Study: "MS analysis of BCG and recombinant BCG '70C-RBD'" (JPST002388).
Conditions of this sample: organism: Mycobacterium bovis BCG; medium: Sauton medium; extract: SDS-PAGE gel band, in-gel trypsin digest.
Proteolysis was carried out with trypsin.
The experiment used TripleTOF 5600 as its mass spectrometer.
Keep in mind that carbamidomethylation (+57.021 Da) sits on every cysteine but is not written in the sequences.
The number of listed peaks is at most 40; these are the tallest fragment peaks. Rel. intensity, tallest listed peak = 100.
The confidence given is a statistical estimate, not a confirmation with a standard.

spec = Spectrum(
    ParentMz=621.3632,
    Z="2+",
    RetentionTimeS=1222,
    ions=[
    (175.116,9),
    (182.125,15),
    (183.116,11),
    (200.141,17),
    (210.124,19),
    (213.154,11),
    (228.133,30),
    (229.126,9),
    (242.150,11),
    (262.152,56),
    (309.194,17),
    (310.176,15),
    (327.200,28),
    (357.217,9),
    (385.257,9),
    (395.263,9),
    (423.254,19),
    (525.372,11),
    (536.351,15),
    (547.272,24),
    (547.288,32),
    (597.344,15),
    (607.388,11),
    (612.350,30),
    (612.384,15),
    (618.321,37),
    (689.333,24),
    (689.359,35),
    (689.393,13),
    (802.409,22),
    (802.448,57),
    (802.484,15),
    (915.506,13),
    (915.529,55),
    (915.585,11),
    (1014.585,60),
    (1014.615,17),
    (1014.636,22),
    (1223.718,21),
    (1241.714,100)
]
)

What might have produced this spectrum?
QVVILAAGLDSR
How sure: near certain, 99%

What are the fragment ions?
- y1, 175.12
- a2, 200.14
- b2-H2O, 210.12
- b2, 228.13
- internal AGL, 242.15
- y2, 262.15
- b3-H2O, 309.19
- b3-NH3, 310.18
- b3, 327.20
- b4-NH3, 423.25
- b5-NH3, 536.35
- y5, 547.29
- b6-NH3, 607.39
- p-H2O 2+, 612.35
- y6, 618.32
- y7, 689.36
- y8, 802.45
- y9, 915.53
- y10, 1014.59

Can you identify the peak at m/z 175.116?
m/z 175.116 corresponds to y1, i.e. the last residue (R), charge 1+.